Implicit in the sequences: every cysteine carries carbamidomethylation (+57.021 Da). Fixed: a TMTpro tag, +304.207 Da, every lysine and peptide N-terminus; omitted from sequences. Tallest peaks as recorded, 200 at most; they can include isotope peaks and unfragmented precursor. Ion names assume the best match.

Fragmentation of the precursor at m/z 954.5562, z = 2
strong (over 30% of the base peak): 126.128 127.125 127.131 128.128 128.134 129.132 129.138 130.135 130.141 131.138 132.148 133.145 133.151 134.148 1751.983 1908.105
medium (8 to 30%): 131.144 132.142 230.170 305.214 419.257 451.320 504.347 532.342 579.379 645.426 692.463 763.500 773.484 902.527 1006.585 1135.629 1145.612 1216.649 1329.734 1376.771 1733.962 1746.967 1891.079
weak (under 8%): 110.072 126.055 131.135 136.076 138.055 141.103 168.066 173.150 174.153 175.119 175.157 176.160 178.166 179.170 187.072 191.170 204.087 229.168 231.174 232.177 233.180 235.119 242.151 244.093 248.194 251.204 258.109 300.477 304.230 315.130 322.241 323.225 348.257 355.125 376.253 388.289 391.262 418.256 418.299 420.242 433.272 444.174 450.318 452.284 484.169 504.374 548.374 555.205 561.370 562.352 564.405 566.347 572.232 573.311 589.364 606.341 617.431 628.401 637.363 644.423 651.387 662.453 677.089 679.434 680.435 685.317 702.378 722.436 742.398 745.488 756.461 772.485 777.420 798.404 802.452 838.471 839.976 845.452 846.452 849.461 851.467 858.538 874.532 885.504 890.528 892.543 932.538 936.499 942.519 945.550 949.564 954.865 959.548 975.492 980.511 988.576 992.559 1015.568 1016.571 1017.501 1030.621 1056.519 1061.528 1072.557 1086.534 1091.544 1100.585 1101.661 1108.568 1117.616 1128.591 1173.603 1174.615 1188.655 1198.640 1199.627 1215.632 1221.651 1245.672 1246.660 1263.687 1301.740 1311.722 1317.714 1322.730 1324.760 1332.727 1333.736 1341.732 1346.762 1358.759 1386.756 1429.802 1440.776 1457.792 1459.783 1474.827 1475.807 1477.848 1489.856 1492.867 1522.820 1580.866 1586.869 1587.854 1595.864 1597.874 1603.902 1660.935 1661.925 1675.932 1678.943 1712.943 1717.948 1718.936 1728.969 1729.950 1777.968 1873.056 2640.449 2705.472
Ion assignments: y_1+ (451.320) | y_2+ (579.379) | y_3+ (692.463) | y_4+ (763.500) | y_5+ (892.543) | y_6+ (949.564) | y_7+ (1006.585) | y_8+ (1135.629) | y_9+ (1263.687) | y_10+ (1376.771) | y_11+ (1489.856) | b_1+ (419.257) | b_2+ (532.342) | b_3+ (645.426) | b_4+ (773.484) | b_5+ (902.527) | b_6+ (959.548) | b_7+ (1016.571) | b_8+ (1145.612) | b_9+ (1216.649) | b_10+ (1329.734) | b_11+ (1457.792) | y_2-H2O+ (561.370) | y_2-NH3+ (562.352) | y_4-H2O+ (745.488) | y_5-H2O+ (874.532) | y_6-NH3+ (932.538) | y_7-H2O+ (988.576) | y_8-H2O+ (1117.616) | y_9-H2O+ (1245.672) | y_9-NH3+ (1246.660) | y_10-H2O+ (1358.759) | b_3-NH3+ (628.401) | b_4-NH3+ (756.461) | b_5-NH3+ (885.504) | b_6-NH3+ (942.519) | b_8-NH3+ (1128.591) | b_9-H2O+ (1198.640) | b_9-NH3+ (1199.627) | b_10-H2O+ (1311.722) | b_11-NH3+ (1440.776) | a_1+ (391.262) | a_2+ (504.347) | a_3+ (617.431) | a_9+ (1188.655) | a_10+ (1301.740) | a_11+ (1429.802) | parent-H2O++ (945.550) | parent+ (1908.105) | internal EG (187.072) | internal LQ (242.151) | internal EGG (244.093) | internal QE (258.109) | internal QEG (315.130) | cleaved tag (305.214) | reporter (126.128) | reporter (127.125) | reporter (127.131) | reporter (128.128) | reporter (128.134) | reporter (129.132) | reporter (129.138) | reporter (130.135) | reporter (130.141) | reporter (131.135) | reporter (131.138) | reporter (131.144) | reporter (132.142) | reporter (132.148) | reporter (133.145) | reporter (133.151) | reporter (134.148)
Best match: NILQEGGEAIQK (confident)
PTMs: only the fixed ones
Formula: C71[13C]14H144N18[15N]4O26
Source protein: m7GpppX diphosphatase (DCPS, A0A9F2KUM8)
Measured neutral mass: 1907.098 Da
Order taken from the database: none

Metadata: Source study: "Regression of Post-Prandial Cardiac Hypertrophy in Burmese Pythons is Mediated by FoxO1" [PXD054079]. Material from Python bivittatus was analysed. The sample: material: heart ventricle tissue; mixed: pooled feeding timepoints (TMT multiplex). Proteolysis was carried out with trypsin. Data acquired on Q Exactive HF-X. These are deconvoluted peaks, so an ion of higher charge, the precursor included, can appear at its 1+ m/z.